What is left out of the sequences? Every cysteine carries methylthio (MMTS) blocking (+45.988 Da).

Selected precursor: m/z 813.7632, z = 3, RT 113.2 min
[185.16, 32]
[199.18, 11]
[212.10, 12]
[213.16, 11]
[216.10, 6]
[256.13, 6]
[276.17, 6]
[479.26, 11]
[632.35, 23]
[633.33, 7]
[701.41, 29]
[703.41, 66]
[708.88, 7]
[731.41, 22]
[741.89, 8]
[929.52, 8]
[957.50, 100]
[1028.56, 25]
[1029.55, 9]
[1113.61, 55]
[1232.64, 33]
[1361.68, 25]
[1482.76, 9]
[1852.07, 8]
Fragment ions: 276.17: y2+ | 632.35: y5+ | 731.41: y6+ | 957.50: y8+ | 479.26: y8++ | 1028.56: y9+ | 1232.64: y11+ | 1361.68: y12+ | 213.16: b2+ | 1482.76: b13+ | 741.89: b13++ | 185.16: a2+
Best candidate: VLEKEKDHVEGFAPEVAWVTR (0.90)
Modified residues: none
Calculated monoisotopic mass: 2438.2594 Da
Backbone bonds with an ion: 8 of 20
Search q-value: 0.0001
Organism: Saccharomyces cerevisiae
Precursor neutral mass: 2438.268 Da

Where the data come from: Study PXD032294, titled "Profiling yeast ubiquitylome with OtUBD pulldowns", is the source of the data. This sample is of Saccharomyces cerevisiae origin. The sample: material: whole cell lysate, affinity pulldown eluate; medium: YPD; time: mid-exponential phase. Digested with trypsin. Instrument of acquisition: Q Exactive.